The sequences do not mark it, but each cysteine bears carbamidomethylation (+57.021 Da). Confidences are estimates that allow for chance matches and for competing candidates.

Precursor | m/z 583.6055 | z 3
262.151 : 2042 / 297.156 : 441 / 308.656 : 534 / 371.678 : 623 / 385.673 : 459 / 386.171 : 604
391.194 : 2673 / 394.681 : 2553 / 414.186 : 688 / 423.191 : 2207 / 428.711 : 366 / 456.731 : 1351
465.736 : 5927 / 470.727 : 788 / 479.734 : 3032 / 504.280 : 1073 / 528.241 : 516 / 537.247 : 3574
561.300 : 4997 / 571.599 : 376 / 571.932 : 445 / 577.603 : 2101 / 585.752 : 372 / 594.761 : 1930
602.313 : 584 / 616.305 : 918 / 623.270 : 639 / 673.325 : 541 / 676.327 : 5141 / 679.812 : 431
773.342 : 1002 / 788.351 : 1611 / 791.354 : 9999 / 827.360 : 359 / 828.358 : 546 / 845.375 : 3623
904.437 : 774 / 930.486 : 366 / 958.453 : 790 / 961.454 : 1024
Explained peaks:
262.15 → y2
391.19 → y3
504.28 → y4
561.30 → y5
676.33 → y6
791.35 → y7
904.44 → y8
961.45 → y9
616.31 → b5
308.66 → b5 2+
673.33 → b6
788.35 → b7
394.68 → b7 2+
845.38 → b8
423.19 → b8 2+
958.45 → b9
479.73 → b9 2+
537.25 → b10 2+
594.76 → b11 2+
623.27 → b12 2+
679.81 → b13 2+
773.34 → y7-H2O
385.67 → b7-H2O 2+
386.17 → b7-NH3 2+
827.36 → b8-H2O
414.19 → b8-H2O 2+
470.73 → b9-H2O 2+
528.24 → b10-H2O 2+
585.75 → b11-H2O 2+
577.60 → precursor-H2O 3+
Candidates, best first:
  KRDTDGDGLDDGLESR, probability 99%
Chemical formula: C68H113N23O31
Calculated monoisotopic mass: 1747.7973 Da
Mass error: -1.5 ppm
Explained intensity: 84%
Cleavages seen: 10 of 15
Protein match: Lipoprotein (MXAN_0962, Q1DDQ0)
Position in protein: 209-224
Species: Myxococcus xanthus

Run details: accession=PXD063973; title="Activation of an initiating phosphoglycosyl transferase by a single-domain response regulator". In terms of species, the sample is from Myxococcus xanthus DK 1622. Conditions of this sample: strain: DK1622 background; material: cells. Protease: trypsin. Fragmentation was carried out by HCD, with Orbitrap Exploris 480 as the instrument.